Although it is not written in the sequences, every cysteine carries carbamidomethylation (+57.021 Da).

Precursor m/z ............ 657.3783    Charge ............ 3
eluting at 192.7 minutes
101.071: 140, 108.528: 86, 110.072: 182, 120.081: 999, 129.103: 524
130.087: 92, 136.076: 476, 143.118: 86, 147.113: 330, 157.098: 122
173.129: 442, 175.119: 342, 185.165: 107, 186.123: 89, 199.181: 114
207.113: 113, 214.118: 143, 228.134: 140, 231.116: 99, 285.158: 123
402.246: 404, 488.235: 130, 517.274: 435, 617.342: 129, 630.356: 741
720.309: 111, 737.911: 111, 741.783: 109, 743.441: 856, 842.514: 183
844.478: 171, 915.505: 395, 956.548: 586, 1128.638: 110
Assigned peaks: y(1) at 175.119 | y(3) at 402.246 | y(4) at 517.274 | y(5) at 630.356 | y(6) at 743.441 | y(7) at 842.514 | y(8) at 956.548 | b(5) at 617.342 | b(7) at 844.478 | b(8) at 915.505 | int(NV-CO) at 186.123 | int(NV) at 214.118 | int(NL) at 228.134 | int(AVN) at 285.158 | immonium Q at 101.071 | immonium F at 120.081
Putative IDs:
1. KFNLNVQAVNVLLDNIR - 99%
Modifications: none; Calculated mass: 1969.1109 Da; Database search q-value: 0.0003; Neutral mass: 1969.113 Da; Order taken from the database: K1-N5, V6-Q7, N15-I16

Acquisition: The proteins underwent trypsin digestion. Acquisition instrument: Q Exactive.